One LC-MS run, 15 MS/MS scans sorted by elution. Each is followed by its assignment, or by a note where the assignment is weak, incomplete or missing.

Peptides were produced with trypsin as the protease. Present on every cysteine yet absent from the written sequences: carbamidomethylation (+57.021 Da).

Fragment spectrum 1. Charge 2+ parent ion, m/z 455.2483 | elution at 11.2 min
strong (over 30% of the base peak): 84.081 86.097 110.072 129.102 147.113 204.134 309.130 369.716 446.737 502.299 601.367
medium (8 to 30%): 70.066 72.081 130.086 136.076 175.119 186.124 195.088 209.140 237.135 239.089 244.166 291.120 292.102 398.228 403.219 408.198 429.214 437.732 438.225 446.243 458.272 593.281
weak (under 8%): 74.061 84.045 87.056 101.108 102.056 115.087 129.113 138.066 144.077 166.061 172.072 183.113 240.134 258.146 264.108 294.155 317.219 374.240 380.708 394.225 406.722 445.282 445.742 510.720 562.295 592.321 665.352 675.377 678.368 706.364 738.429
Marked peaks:
- 147.11: y1
- 204.13: y2
- 317.22: y3
- 374.24: y4
- 445.28: y5
- 502.30: y6
- 601.37: y7
- 738.43: y8
- 369.72: y8^2
- 398.23: y9^2
- 172.07: b2
- 309.13: b3
- 408.20: b4
- 593.28: b7
- 706.36: b8
- 129.10: y1-H2O
- 130.09: y1-NH3
- 186.12: y2-H2O
- 291.12: b3-H2O
- 292.10: b3-NH3
- 87.06: a1
- 144.08: a2
- 678.37: a8
- 446.24: prec-H2O^2
- 446.74: prec-NH3^2
- 195.09: int(GH)
- 209.14: int(HV-CO)
- 237.14: int(HV)
- 294.16: int(GHV)
- 72.08: immonium V
- 84.08: immonium K-NH3
- 86.10: immonium L/I
- 101.11: immonium K
- 110.07: immonium H
First choice: NGHVGAGLGK (0.99)
Calculated mass: 908.4828 Da
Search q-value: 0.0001
Neutral mass: 908.482 Da

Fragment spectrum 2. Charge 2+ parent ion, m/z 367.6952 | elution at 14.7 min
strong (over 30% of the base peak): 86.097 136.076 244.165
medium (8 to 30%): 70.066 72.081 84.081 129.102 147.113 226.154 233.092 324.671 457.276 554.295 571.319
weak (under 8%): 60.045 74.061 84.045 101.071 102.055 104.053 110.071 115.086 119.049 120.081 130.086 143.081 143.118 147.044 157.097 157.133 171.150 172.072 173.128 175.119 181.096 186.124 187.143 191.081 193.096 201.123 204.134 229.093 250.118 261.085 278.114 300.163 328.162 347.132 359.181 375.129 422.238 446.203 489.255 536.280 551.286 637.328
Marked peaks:
- 147.11: y1
- 244.17: y2
- 457.28: y5
- 571.32: y6
- 278.11: b2
- 129.10: y1-H2O
- 130.09: y1-NH3
- 226.15: y2-H2O
- 554.30: y6-NH3
- 261.09: b2-NH3
- 375.13: b4-NH3
- 250.12: a2
- 359.18: prec-NH3^2
- 157.10: int(GV)
- 172.07: int(NG)
- 229.09: int(NGG)
- 328.16: int(NGGV)
- 70.07: immonium P
- 72.08: immonium V
- 84.08: immonium K-NH3
- 136.08: immonium Y
First choice: YNGGVPK (0.90)
Calculated mass: 733.3759 Da
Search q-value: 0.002
Neutral mass: 733.376 Da

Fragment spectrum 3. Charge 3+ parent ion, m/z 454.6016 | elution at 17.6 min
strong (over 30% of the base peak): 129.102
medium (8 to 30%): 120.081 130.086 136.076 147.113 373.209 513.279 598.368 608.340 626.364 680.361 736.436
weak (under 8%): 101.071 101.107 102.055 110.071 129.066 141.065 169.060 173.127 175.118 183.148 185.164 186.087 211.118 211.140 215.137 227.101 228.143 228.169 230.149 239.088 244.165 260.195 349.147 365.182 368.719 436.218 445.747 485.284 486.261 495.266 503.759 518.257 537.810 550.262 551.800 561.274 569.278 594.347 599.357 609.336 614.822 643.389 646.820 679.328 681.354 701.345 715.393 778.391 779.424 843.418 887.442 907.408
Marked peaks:
- 147.11: y1
- 260.20: y2
- 608.34: y5
- 736.44: y6
- 368.72: y6^2
- 228.14: b2
- 513.28: b5
- 626.36: b6
- 551.80: b10^2
- 129.10: y1-H2O
- 130.09: y1-NH3
- 211.12: b2-NH3
- 495.27: b5-H2O
- 609.34: b6-NH3
- 485.28: a5
- 598.37: a6
- 349.15: int(GQY)
- 101.07: immonium Q
- 101.11: immonium K
- 136.08: immonium Y
First choice: ARPSTLKGQYLK (0.99)
Calculated mass: 1360.7827 Da
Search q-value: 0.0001
Neutral mass: 1360.783 Da

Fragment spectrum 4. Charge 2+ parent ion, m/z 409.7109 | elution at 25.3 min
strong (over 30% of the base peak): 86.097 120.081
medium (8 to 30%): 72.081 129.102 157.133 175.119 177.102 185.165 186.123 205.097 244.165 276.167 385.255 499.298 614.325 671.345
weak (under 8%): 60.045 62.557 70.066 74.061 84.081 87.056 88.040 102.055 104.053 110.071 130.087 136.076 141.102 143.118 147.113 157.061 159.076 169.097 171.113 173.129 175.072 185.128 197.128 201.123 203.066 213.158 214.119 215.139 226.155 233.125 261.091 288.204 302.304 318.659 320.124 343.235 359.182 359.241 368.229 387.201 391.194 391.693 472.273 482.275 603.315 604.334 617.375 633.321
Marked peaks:
- 175.12: y1
- 288.20: y2
- 385.26: y3
- 499.30: y4
- 614.33: y5
- 671.35: y6
- 205.10: b2
- 320.12: b3
- 368.23: y3-NH3
- 482.28: y4-NH3
- 177.10: a2
- 70.07: immonium P
- 86.10: immonium L/I
- 87.06: immonium N
- 88.04: immonium D
- 120.08: immonium F
First choice: FGDNPIR (0.99)
Calculated mass: 817.4083 Da
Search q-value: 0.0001
Neutral mass: 817.407 Da

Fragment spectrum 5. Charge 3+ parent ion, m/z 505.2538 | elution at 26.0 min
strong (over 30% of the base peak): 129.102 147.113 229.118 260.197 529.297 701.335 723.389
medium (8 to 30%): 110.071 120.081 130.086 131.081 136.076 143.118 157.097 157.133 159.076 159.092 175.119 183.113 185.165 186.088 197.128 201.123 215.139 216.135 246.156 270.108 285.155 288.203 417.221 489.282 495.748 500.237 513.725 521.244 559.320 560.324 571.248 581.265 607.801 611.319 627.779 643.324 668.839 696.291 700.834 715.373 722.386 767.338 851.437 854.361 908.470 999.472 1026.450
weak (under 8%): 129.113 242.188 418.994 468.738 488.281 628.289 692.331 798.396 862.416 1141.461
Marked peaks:
- 147.11: y1
- 260.20: y2
- 529.30: y5
- 715.37: y6
- 862.42: y7
- 999.47: y8
- 500.24: y8^2
- 607.80: y10^2
- 643.32: y11^2
- 700.83: y12^2
- 229.12: b2
- 627.78: b11^2
- 129.10: y1-H2O
- 130.09: y1-NH3
- 242.19: y2-H2O
- 611.32: y11-CH4SO^2
- 668.84: y12-CH4SO^2
- 201.12: a2
- 270.11: int(PGD)
- 110.07: immonium H
- 159.09: immonium W
- 701.34: y12^2 isotope
First choice: LDASKHM(ox)WPGDIK (0.50); else IDASKHM(ox)WPGDIK (0.50)
I/L variants: identical fragment masses.
Neutral mass: 1512.740 Da
Probably mixed in: VGQYAAEIR, charge 2, m/z 503.77; its peaks: b2 157.10, y1 175.12, b3 285.16, y2 288.20, y4 488.28, y5 559.32, y6 722.39

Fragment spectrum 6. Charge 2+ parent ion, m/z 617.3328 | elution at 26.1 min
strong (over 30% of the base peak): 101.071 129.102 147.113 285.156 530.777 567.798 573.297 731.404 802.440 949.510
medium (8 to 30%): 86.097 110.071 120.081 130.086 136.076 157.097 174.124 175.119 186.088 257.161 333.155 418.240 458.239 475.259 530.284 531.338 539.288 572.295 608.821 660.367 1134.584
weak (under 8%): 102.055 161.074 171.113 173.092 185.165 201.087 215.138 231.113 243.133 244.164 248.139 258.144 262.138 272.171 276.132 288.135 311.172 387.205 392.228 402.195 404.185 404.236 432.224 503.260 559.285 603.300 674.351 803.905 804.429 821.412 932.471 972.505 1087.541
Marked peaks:
- 147.11: y1
- 262.14: y2
- 418.24: y3
- 660.37: y5
- 731.40: y6
- 802.44: y7
- 949.51: y8
- 475.26: y8^2
- 539.29: y9^2
- 1134.58: y10
- 567.80: y10^2
- 157.10: b2
- 285.16: b3
- 432.22: b4
- 503.26: b5
- 130.09: y1-NH3
- 530.28: y9-H2O^2
- 530.78: y9-NH3^2
- 559.29: y10-NH3^2
- 129.10: a2
- 257.16: a3
- 608.82: prec-NH3^2
- 173.09: int(AE-CO)
- 186.09: int(GQ)
- 201.09: int(AE)
- 215.14: int(EI-CO)
- 243.13: int(EI)
- 248.14: int(QF-CO)
- 276.13: int(QF)
- 333.16: int(GQF)
- 86.10: immonium L/I
- 101.07: immonium Q
- 102.06: immonium E
- 120.08: immonium F
First choice: VGQFAAEIRDK (0.99)
Calculated mass: 1232.6513 Da
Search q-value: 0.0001
Neutral mass: 1232.651 Da

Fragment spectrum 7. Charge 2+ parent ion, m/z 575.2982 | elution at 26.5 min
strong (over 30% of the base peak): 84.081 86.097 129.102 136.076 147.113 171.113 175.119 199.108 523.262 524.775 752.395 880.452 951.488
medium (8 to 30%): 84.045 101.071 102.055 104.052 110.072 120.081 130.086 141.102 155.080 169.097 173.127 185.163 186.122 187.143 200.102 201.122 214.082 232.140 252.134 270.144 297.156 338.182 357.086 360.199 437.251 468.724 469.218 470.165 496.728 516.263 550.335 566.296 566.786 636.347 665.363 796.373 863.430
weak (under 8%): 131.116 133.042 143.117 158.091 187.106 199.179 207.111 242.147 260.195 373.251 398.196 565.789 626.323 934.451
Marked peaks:
- 175.12: y1
- 338.18: y2
- 437.25: y3
- 550.34: y4
- 665.36: y5
- 752.40: y6
- 880.45: y7
- 951.49: y8
- 524.78: y9^2
- 199.11: b2
- 270.14: b3
- 158.09: y1-NH3
- 863.43: y7-NH3
- 516.26: y9-NH3^2
- 252.13: b3-H2O
- 171.11: a2
- 242.15: a3
- 566.30: prec-H2O^2
- 566.79: prec-NH3^2
- 141.10: int(PA-CO)
- 169.10: int(PA)
- 200.10: int(AQ)
- 297.16: int(PAQ)
- 84.05: immonium Q-NH3
- 86.10: immonium L/I
- 101.07: immonium Q
- 136.08: immonium Y
First choice: TPAQSDIVYR (0.99)
Calculated mass: 1148.5826 Da
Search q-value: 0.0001
Neutral mass: 1148.582 Da

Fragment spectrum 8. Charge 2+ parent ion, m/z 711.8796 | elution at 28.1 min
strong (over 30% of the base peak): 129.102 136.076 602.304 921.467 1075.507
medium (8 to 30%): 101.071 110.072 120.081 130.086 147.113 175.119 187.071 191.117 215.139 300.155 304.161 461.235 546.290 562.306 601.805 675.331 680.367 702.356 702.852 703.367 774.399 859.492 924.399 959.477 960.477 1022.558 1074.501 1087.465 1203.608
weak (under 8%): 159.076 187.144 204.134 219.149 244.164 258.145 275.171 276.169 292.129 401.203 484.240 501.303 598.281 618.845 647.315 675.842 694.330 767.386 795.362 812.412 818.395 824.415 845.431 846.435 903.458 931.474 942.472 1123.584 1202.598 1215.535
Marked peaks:
- 147.11: y1
- 275.17: y2
- 859.49: y7
- 1022.56: y8
- 562.31: y9^2
- 618.85: y10^2
- 187.07: b2
- 300.16: b3
- 401.20: b4
- 129.10: y1-H2O
- 130.09: y1-NH3
- 258.15: y2-NH3
- 159.08: a2
- 703.37: prec-NH3^2
- 101.07: immonium Q
- 136.08: immonium Y
First choice: GELTYEDKVIQK (0.99)
Calculated mass: 1421.7402 Da
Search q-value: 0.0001
Neutral mass: 1421.745 Da
Probably mixed in: GVCVHGNAEYQPGSPVYSSK, charge 3, m/z 712.67; its peaks: y4 484.24, y8 824.42, y9 921.47, b9 924.40, b10 1087.47

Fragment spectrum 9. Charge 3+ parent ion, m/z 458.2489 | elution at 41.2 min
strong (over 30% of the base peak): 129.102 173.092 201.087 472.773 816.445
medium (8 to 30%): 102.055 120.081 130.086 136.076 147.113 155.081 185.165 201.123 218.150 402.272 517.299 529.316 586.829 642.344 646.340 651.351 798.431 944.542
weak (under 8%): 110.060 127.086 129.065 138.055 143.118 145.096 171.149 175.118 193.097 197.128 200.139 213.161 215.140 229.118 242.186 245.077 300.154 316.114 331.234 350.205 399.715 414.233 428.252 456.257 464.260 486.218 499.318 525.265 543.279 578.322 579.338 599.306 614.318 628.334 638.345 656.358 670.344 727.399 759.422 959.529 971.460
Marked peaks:
- 147.11: y1
- 218.15: y2
- 331.23: y3
- 402.27: y4
- 517.30: y5
- 646.34: y6
- 759.42: y7
- 816.45: y8
- 944.54: y9
- 472.77: y9^2
- 529.32: y10^2
- 586.83: y11^2
- 651.35: y12^2
- 201.09: b2
- 316.11: b3
- 614.32: b6
- 727.40: b7
- 971.46: b9
- 129.10: y1-H2O
- 130.09: y1-NH3
- 200.14: y2-H2O
- 201.12: y2-NH3
- 628.33: y6-H2O
- 798.43: y8-H2O
- 464.26: y9-NH3^2
- 578.32: y11-NH3^2
- 642.34: y12-H2O^2
- 173.09: a2
- 229.12: int(DI)
- 242.19: int(IK)
- 245.08: int(ED)
- 300.15: int(GIE)
- 414.23: int(DIKG)
- 428.25: int(KGIE)
- 102.06: immonium E
First choice: AEDIKGIEDALAK (0.99)
Calculated mass: 1371.7246 Da
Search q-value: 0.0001
Neutral mass: 1371.725 Da

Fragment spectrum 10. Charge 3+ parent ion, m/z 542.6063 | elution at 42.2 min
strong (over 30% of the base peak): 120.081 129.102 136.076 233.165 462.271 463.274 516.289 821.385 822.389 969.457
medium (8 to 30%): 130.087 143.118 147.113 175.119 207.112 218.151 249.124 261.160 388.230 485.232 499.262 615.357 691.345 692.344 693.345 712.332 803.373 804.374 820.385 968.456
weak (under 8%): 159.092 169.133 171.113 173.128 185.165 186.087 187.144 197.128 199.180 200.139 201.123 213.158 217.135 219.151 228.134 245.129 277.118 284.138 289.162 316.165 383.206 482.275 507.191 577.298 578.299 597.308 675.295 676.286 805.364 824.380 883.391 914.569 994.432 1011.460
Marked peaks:
- 175.12: y1
- 289.16: y2
- 388.23: y3
- 516.29: y4
- 615.36: y5
- 197.13: b2
- 383.21: b3
- 482.28: b4
- 597.31: b5
- 712.33: b6
- 883.39: b8
- 1011.46: b9
- 499.26: y4-NH3
- 994.43: b9-NH3
- 169.13: a2
- 159.09: immonium W
First choice: VPWVDDNGQVQVNR (0.90)
Calculated mass: 1624.7958 Da
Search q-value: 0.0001
Neutral mass: 1624.797 Da

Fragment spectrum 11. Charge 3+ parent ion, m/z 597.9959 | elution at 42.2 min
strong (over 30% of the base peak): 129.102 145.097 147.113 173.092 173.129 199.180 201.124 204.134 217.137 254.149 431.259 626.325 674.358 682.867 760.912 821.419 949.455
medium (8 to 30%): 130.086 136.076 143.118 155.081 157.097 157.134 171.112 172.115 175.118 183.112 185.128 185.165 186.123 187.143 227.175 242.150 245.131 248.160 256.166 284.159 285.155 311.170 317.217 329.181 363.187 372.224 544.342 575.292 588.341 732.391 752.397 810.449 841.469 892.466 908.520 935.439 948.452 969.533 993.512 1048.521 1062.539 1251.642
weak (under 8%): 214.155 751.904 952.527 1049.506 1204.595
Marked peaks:
- 147.11: y1
- 204.13: y2
- 317.22: y3
- 431.26: y4
- 544.34: y5
- 1251.64: y12
- 626.33: y12^2
- 682.87: y13^2
- 760.91: y15^2
- 810.45: y16^2
- 173.09: b2
- 329.18: b4
- 129.10: y1-H2O
- 130.09: y1-NH3
- 186.12: y2-H2O
- 674.36: y13-NH3^2
- 751.90: y15-H2O^2
- 155.08: b2-H2O
- 254.15: b3-H2O
- 311.17: b4-H2O
- 752.40: b9-NH3
- 145.10: a2
- 143.12: int(IG-CO)
- 157.10: int(VG)
- 171.11: int(IG)
- 173.13: int(TV-CO)
- 183.11: int(TV-H2O)
- 199.18: int(LI-CO)
- 201.12: int(TV)
- 227.18: int(LI)
- 256.17: int(VGV)
- 285.16: int(IGN)
First choice: ATVGVIGNGDHNLINIGK (0.99)
Calculated mass: 1790.9639 Da
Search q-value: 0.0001
Neutral mass: 1790.966 Da

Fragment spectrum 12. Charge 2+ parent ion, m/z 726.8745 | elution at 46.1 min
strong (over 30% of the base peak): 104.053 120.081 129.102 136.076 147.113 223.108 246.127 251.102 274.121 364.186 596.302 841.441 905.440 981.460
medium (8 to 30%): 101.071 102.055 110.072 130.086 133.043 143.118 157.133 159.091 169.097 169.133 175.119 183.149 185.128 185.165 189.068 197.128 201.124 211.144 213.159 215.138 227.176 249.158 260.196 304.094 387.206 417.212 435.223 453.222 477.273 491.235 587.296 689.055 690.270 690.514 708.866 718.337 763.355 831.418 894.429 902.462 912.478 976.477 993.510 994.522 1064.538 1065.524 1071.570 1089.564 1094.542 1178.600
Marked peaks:
- 147.11: y1
- 905.44: y9
- 453.22: y9^2
- 976.48: y10
- 1089.56: y11
- 251.10: b2
- 364.19: b3
- 477.27: b4
- 129.10: y1-H2O
- 130.09: y1-NH3
- 841.44: y9-CH4SO
- 912.48: y10-CH4SO
- 223.11: a2
- 104.05: immonium M
- 136.08: immonium Y
First choice: SYILAPAGLTDGM(ox)K (0.90)
Calculated mass: 1451.7330 Da
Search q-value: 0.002
Neutral mass: 1451.734 Da
Probably mixed in: CLLYAINGGVDEK, charge 2, m/z 726.36; its peaks: b2 274.12, b3 387.21, y7 718.34, y8 831.42, y9 902.46, y10 1065.52, y11 1178.60

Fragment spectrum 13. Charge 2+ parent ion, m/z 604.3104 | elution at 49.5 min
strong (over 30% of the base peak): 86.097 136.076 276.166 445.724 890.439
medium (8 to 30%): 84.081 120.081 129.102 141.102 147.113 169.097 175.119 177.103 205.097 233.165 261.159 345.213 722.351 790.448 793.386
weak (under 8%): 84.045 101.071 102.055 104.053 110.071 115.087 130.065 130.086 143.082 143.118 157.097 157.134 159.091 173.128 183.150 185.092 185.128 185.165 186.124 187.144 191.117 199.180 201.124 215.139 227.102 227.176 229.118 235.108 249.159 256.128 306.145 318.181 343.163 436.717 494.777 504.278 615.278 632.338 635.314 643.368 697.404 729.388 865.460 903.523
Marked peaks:
- 175.12: y1
- 276.17: y2
- 504.28: y4
- 635.31: y5
- 722.35: y6
- 793.39: y7
- 890.44: y8
- 445.72: y8^2
- 205.10: b2
- 318.18: b3
- 436.72: y8-H2O^2
- 177.10: a2
- 141.10: int(PA-CO)
- 169.10: int(PA)
- 201.12: int(ID-CO)
- 229.12: int(ID)
- 233.17: int(FI-CO)
- 256.13: int(PAS)
- 261.16: int(FI)
- 615.28: int(PASMID)
- 86.10: immonium L/I
- 104.05: immonium M
- 120.08: immonium F
First choice: GFIPASMIDTR (0.99)
Calculated mass: 1206.6067 Da
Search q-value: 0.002
Neutral mass: 1206.606 Da

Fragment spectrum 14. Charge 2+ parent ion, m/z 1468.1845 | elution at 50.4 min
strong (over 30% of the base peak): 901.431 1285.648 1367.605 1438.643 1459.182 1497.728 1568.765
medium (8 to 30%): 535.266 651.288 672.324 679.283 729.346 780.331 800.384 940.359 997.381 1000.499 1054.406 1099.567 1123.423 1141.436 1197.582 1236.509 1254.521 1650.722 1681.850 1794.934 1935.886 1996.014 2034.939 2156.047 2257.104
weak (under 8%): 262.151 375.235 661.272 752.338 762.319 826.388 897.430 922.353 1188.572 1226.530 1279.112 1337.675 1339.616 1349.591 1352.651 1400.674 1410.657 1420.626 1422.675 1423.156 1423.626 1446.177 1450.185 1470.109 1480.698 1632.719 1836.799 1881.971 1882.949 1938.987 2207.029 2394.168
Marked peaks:
- 262.15: y2
- 375.24: y3
- 535.27: y4
- 672.32: y5
- 729.35: y6
- 800.38: y7
- 901.43: y8
- 1000.50: y9
- 1099.57: y10
- 1285.65: y11
- 1400.67: y12
- 1497.73: y13
- 1568.77: y14
- 1681.85: y15
- 1794.93: y16
- 1881.97: y17
- 1938.99: y18
- 1996.01: y19
- 2156.05: y20
- 2257.10: y21
- 1197.58: y22^2
- 1279.11: y23^2
- 1352.65: y24^2
- 679.28: b6
- 780.33: b7
- 940.36: b8
- 997.38: b9
- 1054.41: b10
- 1141.44: b11
- 1254.52: b12
- 1367.61: b13
- 1438.64: b14
- 1650.72: b16
- 1836.80: b17
- 1935.89: b18
- 2034.94: b19
- 2207.03: b21
- 1480.70: y13-NH3
- 1188.57: y22-H2O^2
- 661.27: b6-H2O
- 762.32: b7-H2O
- 922.35: b8-H2O
- 1123.42: b11-H2O
- 1236.51: b12-H2O
- 1349.59: b13-H2O
- 1420.63: b14-H2O
- 1632.72: b16-H2O
- 651.29: a6
- 752.34: a7
- 1226.53: a12
- 1339.62: a13
- 1459.18: prec-H2O^2
First choice: SGSFYHTCGGSLIAPDWVVTAGHCISR (0.99)
Calculated mass: 2934.3541 Da
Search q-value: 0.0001
Neutral mass: 2934.354 Da

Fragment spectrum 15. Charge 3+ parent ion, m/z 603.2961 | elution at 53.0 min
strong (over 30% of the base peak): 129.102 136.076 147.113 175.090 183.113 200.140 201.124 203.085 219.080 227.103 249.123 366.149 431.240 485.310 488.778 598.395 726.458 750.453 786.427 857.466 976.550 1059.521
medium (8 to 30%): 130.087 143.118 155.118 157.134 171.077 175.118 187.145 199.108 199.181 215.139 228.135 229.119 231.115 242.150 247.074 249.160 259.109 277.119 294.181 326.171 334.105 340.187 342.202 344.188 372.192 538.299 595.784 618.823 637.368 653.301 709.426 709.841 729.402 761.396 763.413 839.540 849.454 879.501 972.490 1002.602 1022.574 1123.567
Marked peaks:
- 147.11: y1
- 294.18: y2
- 431.24: y3
- 729.40: y6
- 786.43: y7
- 857.47: y8
- 972.49: y9
- 1059.52: y10
- 595.78: y11^2
- 653.30: y12^2
- 709.84: y13^2
- 277.12: b2
- 129.10: y1-H2O
- 130.09: y1-NH3
- 259.11: b2-H2O
- 372.19: b3-H2O
- 249.12: a2
- 334.11: int(DMS)
- 342.20: int(LLD)
First choice: EFLLDMSDAGAQVHFK (0.99)
Calculated mass: 1806.8611 Da
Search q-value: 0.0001
Neutral mass: 1806.866 Da
Probably mixed in: MAYLQIPGIAK, charge 2, m/z 602.84; its peaks: b2 203.09, b3 366.15, y5 485.31, y6 598.40, y8 839.54, y9 1002.60